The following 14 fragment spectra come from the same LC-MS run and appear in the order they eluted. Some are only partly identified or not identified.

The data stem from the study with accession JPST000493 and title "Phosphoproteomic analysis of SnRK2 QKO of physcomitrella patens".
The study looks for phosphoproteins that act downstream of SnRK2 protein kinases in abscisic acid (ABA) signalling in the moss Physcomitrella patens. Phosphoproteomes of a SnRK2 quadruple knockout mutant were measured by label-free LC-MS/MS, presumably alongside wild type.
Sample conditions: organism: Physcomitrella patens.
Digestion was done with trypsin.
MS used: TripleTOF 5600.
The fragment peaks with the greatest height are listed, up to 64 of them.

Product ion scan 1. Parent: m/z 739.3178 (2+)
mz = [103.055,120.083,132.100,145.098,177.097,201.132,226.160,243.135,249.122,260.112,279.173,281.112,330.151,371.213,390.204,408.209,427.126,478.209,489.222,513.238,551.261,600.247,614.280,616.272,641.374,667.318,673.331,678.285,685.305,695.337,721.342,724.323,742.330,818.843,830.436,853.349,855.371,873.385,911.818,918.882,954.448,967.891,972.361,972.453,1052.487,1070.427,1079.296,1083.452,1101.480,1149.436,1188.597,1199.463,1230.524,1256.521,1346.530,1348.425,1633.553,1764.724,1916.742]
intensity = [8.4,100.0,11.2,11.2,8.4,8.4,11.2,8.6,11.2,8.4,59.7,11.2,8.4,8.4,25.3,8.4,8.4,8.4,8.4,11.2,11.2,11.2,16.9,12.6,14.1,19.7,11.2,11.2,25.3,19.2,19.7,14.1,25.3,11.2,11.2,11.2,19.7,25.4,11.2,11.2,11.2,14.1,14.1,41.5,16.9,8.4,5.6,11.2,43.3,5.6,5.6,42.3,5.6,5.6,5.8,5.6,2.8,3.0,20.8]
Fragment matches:
132.100 y1
279.173 y2
408.209 y3
695.337 y6
954.448 y9
427.126 b4
1070.427 b11
1199.463 b12
1346.530 b13
390.204 y3-18
513.238 b6-98
614.280 b7-98
685.305 b8-98
742.330 b9-98
873.385 b10-98
972.453 b11-98
1101.480 b12-98
145.098 a2
120.083 immonium F
Proposed sequence: TASS[Phospho]PSTAGMVEFL 55%; or T[Phospho]ASSPSTAGMVEFL 30%; or TAS[Phospho]SPSTAGMVEFL 10%
Same sequence; the site is what is uncertain.

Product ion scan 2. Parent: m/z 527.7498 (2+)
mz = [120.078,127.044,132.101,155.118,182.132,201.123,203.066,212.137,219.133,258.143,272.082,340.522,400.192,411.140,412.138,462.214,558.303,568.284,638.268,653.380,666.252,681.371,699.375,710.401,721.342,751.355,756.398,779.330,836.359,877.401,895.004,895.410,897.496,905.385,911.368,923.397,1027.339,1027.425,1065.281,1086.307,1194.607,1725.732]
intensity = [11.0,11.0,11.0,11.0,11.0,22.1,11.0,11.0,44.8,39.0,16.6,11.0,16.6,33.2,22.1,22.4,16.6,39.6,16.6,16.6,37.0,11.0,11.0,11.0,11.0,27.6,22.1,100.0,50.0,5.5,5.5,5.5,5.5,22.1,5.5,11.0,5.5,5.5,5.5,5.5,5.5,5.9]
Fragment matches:
132.101 y1
219.133 y2
666.252 b6
779.330 b7
836.359 b8
923.397 b9
201.123 y2-18
258.143 y3-18
400.192 b4-98
568.284 b6-98
681.371 b7-98
905.385 b9-18
Proposed sequence: SRSS[Phospho]PALGSL 55%; or SRS[Phospho]SPALGSL 25%; or S[Phospho]RSSPALGSL 15%
Same sequence; the site is what is uncertain.

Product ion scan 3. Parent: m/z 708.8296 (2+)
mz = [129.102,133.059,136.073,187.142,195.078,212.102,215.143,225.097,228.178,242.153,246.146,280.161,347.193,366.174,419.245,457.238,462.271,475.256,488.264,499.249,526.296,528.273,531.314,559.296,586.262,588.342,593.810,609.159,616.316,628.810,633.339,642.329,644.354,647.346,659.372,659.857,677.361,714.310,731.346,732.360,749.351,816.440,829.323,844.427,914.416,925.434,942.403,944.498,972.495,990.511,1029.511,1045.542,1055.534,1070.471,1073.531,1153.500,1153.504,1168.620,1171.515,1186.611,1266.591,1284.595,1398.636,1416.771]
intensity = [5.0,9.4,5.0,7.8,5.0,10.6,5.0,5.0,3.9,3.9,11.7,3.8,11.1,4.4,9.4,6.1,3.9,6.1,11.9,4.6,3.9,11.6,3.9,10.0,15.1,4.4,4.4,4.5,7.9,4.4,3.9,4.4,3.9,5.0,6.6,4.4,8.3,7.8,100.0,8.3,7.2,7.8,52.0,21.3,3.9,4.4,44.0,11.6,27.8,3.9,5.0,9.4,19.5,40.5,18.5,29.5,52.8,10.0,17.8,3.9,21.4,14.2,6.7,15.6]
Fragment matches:
133.059 y1
246.146 y2
347.193 y3
475.256 y4
588.342 y5
419.245 b3
714.310 b6
829.323 b7
942.403 b8
1070.471 b9
1171.515 b10
586.262 b10^2+
1284.595 b11
457.238 y4-18
488.264 b4-98
559.296 b5-98
616.316 b6-98
731.346 b7-98
366.174 b7-98^2+
844.427 b8-98
972.495 b9-98
1073.531 b10-98
1153.504 b10-18
1186.611 b11-98
1266.591 b11-18
593.810 b11-98^2+
228.178 a2
914.416 a8
136.073 immonium Y
Proposed sequence: RVYS[Phospho]AGDIQTLN 99%

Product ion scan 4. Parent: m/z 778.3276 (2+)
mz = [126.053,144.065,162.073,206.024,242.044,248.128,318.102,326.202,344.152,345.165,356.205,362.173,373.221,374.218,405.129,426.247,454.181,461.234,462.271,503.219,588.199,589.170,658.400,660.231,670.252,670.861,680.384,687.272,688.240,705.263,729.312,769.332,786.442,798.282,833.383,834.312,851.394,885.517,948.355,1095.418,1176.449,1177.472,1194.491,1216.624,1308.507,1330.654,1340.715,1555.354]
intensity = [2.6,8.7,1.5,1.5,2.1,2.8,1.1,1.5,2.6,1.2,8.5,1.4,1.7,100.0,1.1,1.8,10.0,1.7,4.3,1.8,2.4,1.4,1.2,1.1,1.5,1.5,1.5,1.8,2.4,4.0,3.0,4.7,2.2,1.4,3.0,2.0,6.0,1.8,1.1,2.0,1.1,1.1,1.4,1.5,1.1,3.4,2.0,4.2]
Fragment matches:
248.128 y2
362.173 y3
461.234 y4
851.394 y7
405.129 b4
705.263 b7
834.312 b8
948.355 b9
1095.418 b10
1194.491 b11
344.152 y3-18
833.383 y7-18
588.199 b6-18
589.170 b6-17
688.240 b7-17
1177.472 b11-17
769.332 precursor-18^2+
Proposed sequence: SDDSSNVENFVNTQ 99%

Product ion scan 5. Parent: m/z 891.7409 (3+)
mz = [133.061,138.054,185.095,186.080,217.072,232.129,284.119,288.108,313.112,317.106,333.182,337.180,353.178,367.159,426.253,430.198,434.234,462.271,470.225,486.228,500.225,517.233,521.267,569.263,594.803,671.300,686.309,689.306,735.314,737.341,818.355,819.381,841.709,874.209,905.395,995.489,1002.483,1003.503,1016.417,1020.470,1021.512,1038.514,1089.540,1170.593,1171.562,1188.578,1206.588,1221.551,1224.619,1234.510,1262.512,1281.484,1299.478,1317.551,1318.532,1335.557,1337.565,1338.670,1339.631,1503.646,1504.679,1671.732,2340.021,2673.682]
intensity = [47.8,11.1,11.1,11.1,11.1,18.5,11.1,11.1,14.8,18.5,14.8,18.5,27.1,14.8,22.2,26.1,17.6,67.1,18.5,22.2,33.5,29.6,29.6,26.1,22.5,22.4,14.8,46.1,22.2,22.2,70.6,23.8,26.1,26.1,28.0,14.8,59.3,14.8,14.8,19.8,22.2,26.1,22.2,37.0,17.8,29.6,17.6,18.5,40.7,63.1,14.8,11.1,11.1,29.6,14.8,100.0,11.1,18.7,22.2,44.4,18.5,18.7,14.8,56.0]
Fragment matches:
133.061 y1
232.129 y2
333.182 y3
1002.483 y10
1338.670 y14
317.106 b3
430.198 b4
517.233 b5
689.306 b7
818.355 b8
905.395 b9
1234.510 b12
1335.557 b13
1503.646 b15
1671.732 b17
671.300 b7-18
1016.417 b10-18
1317.551 b13-18
1318.532 b13-17
Proposed sequence: DSNLSTAESEAETPAPAPSPASETTVN 99%

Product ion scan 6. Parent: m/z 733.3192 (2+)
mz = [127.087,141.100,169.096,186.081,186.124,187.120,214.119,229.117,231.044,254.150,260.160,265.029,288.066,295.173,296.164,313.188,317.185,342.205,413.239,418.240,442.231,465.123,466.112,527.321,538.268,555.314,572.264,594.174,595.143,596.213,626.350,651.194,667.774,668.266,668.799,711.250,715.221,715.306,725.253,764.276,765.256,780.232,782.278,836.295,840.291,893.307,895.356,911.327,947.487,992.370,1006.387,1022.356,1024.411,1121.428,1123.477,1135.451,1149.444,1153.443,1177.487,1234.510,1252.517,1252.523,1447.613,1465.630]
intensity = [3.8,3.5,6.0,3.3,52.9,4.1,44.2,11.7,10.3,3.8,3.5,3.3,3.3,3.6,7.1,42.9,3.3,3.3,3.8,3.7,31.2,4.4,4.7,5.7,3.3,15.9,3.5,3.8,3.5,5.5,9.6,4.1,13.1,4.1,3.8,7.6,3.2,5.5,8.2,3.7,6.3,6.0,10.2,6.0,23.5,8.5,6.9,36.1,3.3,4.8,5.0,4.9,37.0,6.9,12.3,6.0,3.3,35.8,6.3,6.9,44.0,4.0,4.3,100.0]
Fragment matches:
260.160 y2
317.185 y3
725.253 y4
840.291 y5
911.327 y6
1024.411 y7
1153.443 y8
1252.517 y9
214.119 b2
313.188 b3
442.231 b4
555.314 b5
626.350 b6
1149.444 b8
893.307 y6-18
1006.387 y7-18
1135.451 y8-18
1234.510 y9-18
295.173 b3-18
296.164 b3-17
186.124 a2
527.321 a5
1465.630 precursor
229.117 VE internal
342.205 VEI internal
413.239 VEIA internal
Proposed sequence: NVVEIADC[Glutathione]GQL 90%

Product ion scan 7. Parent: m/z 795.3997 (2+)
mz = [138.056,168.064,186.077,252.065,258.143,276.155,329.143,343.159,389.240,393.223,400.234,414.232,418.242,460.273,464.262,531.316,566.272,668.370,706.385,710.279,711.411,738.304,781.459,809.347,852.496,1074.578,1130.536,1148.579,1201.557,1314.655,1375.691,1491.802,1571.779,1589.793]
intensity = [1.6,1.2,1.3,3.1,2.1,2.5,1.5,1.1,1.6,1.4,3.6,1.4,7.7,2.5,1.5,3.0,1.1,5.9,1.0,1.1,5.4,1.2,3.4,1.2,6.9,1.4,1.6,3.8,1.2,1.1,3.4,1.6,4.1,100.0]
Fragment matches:
276.155 y2
389.240 y3
460.273 y4
531.316 y5
1130.536 b11
1201.557 b12
1314.655 b13
258.143 y2-18
1589.793 precursor
Proposed sequence: GPAT[Phospho]PSIQNLAALEK 50%; or GPATPS[Phospho]IQNLAALEK 20%
Same sequence; the site is what is uncertain.

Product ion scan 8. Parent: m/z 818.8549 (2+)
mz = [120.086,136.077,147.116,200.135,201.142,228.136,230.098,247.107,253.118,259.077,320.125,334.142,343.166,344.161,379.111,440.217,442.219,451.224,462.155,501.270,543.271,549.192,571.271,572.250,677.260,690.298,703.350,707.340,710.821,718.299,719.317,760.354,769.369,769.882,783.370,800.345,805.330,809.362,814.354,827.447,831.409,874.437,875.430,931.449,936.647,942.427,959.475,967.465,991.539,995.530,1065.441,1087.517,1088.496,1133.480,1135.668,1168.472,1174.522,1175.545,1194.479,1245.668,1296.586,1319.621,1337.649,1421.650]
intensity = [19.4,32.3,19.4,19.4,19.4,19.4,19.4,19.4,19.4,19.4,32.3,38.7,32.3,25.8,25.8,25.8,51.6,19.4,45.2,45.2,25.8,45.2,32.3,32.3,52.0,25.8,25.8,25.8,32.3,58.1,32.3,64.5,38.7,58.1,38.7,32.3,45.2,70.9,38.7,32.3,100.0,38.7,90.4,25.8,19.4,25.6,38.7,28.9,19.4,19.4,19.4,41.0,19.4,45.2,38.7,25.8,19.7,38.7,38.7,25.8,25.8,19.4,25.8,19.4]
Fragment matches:
462.155 y3
549.192 y4
677.260 y5
1065.441 y8
1194.479 y9
228.136 b2
343.166 b3
571.271 b5
718.299 b6
1087.517 b9
1174.522 b10
451.224 y4-98
707.340 y6-98
967.465 y8-98
814.354 b7-17
942.427 b8-17
200.135 a2
769.369 precursor-98^2+
809.362 precursor-18^2+
344.161 QQS internal
136.077 immonium Y
Proposed sequence: NLDVEM[Oxidation]IQQSYT[Phospho]V selected as M+1 30%; or NLDVEM[Oxidation]IQQS[Phospho]YTV selected as M+1 25%; or NLDVEM[Oxidation]IQQSY[Phospho]TV selected as M+1 15%
Same sequence; the site is what is uncertain.

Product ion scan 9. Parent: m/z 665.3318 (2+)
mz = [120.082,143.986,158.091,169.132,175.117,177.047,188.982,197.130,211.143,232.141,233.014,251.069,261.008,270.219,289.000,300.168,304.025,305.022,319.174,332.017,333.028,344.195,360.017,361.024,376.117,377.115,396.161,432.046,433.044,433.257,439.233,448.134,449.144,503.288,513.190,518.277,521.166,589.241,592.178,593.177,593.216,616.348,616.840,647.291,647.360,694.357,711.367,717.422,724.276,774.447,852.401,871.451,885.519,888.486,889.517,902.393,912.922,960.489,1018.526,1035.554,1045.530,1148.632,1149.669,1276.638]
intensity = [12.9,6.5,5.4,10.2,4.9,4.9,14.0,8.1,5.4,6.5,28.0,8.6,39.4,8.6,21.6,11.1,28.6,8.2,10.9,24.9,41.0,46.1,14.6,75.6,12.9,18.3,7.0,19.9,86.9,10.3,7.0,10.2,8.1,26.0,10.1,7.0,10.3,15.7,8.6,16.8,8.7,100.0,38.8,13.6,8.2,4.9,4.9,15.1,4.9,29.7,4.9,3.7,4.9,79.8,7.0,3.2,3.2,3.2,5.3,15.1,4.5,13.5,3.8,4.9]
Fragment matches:
175.117 y1
232.141 y2
319.174 y3
503.288 y5
717.422 y7
774.447 y8
888.486 y9
1035.554 y10
518.277 y10^2+
1148.632 y11
158.091 y1-17
871.451 y9-17
1018.526 y10-17
197.130 b2-98
344.195 b3-98
616.348 precursor-98^2+
120.082 immonium F
Proposed sequence: T[Phospho]LFNGTLALSGR 99%

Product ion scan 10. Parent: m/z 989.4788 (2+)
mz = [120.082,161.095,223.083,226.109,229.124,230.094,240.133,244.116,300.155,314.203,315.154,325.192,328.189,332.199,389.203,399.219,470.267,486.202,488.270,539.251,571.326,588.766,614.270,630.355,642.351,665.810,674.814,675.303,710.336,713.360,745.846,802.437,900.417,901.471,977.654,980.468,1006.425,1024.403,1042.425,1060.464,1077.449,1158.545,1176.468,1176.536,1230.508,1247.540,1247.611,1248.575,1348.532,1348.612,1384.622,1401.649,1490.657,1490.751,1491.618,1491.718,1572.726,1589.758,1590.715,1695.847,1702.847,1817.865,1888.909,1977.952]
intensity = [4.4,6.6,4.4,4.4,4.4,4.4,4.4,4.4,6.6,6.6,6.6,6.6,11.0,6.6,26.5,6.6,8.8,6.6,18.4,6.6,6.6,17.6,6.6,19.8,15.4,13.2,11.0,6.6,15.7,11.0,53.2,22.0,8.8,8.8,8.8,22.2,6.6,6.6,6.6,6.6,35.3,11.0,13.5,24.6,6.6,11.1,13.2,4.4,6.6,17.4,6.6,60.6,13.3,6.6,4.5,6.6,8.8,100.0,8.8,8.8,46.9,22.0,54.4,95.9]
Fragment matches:
389.203 y4
488.270 y5
630.355 y7
802.437 y9
1006.425 b10
1077.449 b11
1176.536 b12
1247.540 b13
1348.612 b14
1490.657 b16
1589.758 b17
1702.847 b18
1817.865 b19
1888.909 b20
470.267 y5-18
1401.649 b15-18
1572.726 b17-17
980.468 precursor-18^2+
1977.952 precursor
300.155 LDA internal
328.189 VLD internal
120.082 immonium F
Proposed sequence: TASEGGFQNNAVATAAVLDAA 99%

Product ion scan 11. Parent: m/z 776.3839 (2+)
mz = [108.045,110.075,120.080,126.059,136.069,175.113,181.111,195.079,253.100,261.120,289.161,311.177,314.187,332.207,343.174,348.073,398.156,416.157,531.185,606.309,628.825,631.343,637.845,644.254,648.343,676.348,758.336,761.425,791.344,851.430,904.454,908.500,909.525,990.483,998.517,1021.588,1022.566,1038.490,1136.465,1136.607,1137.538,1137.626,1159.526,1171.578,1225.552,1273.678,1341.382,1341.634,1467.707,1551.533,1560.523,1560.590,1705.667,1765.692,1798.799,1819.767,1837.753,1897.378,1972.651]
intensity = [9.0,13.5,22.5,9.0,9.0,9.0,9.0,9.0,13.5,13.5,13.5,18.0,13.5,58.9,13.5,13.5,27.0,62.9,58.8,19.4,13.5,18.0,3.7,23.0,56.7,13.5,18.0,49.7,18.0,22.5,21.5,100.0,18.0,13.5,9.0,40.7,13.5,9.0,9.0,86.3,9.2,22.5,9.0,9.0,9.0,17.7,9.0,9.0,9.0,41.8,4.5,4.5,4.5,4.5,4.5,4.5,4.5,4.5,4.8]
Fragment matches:
289.161 y2
648.343 y5
761.425 y6
908.500 y7
1021.588 y8
1136.607 y9
1273.678 y10
416.157 b3
531.185 b4
791.344 b6
628.825 y10-17^2+
120.080 immonium F
Proposed sequence: DYHDIFLPYVNR 99%

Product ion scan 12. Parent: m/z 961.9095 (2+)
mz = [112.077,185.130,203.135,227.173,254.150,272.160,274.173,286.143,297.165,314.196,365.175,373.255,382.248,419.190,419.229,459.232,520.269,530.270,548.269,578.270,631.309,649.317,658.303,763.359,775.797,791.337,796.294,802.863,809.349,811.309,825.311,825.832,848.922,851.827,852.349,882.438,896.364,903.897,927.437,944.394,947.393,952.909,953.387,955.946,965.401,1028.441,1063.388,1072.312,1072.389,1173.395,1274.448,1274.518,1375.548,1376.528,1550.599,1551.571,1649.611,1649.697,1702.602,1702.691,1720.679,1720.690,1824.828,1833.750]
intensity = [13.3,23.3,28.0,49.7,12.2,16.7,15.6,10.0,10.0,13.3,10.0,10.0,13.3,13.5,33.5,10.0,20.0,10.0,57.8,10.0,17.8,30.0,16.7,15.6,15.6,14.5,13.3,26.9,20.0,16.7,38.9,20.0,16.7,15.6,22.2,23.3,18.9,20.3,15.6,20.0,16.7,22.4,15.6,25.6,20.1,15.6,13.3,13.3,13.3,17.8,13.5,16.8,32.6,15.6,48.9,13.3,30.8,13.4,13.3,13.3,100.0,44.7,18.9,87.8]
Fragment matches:
203.135 y2
274.173 y3
1274.518 y12
1375.548 y13
272.160 b3
419.229 b4
548.269 b5
649.317 b6
809.349 b7
896.364 b8
1063.388 b9
1550.599 b14
1649.611 b15
1720.679 b16
1833.750 b17
185.130 y2-18
254.150 b3-18
530.270 b5-18
631.309 b6-18
791.337 b7-18
965.401 b9-98
1702.691 b16-18
952.909 precursor-18^2+
953.387 precursor-17^2+
Proposed sequence: ASLFETC[Carbamidomethyl]SS[Phospho]PSSTDVALA 75%; or ASLFETC[Carbamidomethyl]S[Phospho]SPSSTDVALA 15%
Same sequence; the site is what is uncertain.

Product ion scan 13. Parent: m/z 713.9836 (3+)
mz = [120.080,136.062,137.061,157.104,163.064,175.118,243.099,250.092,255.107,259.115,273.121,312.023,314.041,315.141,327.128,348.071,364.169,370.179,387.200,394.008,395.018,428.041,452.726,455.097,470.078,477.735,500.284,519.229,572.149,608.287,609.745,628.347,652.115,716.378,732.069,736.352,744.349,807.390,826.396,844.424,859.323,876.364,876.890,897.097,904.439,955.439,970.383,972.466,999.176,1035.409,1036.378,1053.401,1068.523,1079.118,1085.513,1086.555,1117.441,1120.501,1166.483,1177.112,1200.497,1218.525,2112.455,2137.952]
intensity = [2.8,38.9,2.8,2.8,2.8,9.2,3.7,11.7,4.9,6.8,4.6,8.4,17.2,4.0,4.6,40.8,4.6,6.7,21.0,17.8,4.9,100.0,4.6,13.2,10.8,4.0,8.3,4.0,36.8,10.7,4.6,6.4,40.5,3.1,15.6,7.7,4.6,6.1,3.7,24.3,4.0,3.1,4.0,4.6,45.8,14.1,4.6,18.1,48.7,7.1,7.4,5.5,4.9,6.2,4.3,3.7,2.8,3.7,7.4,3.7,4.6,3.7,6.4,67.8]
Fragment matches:
175.118 y1
387.200 y3
500.284 y4
628.347 y5
844.424 y7
1086.555 y9
1053.401 b9
1166.483 b10
876.890 b15^2+
273.121 y2-17
137.061 y2-17^2+
370.179 y3-17
826.396 y7-18
955.439 b9-98
1035.409 b9-18
1036.378 b9-17
1068.523 b10-98
Proposed sequence: VDDQRS[Phospho]NSAIQ[Deamidated]ESQIPDR selected as M+1 30%; or VDDQRSNS[Phospho]AIQESQIPDR selected as M+2 25%; or VDDQRS[Phospho]NSAIQESQIPDR selected as M+2 15%; or VDDQRS[Phospho]N[Deamidated]SAIQESQIPDR selected as M+1 5%

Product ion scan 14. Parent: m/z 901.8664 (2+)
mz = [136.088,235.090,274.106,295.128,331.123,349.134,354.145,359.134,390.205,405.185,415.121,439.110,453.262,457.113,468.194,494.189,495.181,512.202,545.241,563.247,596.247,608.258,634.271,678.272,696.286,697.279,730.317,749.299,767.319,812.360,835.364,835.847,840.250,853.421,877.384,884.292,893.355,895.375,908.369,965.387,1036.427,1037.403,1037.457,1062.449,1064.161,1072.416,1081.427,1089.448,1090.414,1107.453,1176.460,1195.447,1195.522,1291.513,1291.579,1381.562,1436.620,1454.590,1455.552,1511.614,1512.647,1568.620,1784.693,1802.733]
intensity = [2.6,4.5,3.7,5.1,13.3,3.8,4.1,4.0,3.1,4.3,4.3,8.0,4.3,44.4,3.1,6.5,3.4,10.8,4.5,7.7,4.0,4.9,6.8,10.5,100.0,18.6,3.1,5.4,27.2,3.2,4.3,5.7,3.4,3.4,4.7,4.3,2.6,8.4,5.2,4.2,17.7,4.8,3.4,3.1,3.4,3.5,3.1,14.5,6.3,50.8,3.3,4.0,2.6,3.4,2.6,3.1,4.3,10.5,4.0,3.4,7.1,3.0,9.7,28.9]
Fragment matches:
235.090 y2
349.134 y4
512.202 y5
696.286 y7
767.319 y8
895.375 y10
1081.427 y12
608.258 b6
908.369 b10
965.387 b11
1036.427 b12
1107.453 b13
1291.513 b15
1454.590 b16
1511.614 b17
1568.620 b18
274.106 y3-18
331.123 y4-18
494.189 y5-18
678.272 y7-18
749.299 y8-18
877.384 y10-18
1089.448 b13-18
1090.414 b13-17
893.355 precursor-17^2+
1802.733 precursor
563.247 PSYGGT internal
Proposed sequence: MYQGGAGGGEGAAPSYGGTD 99%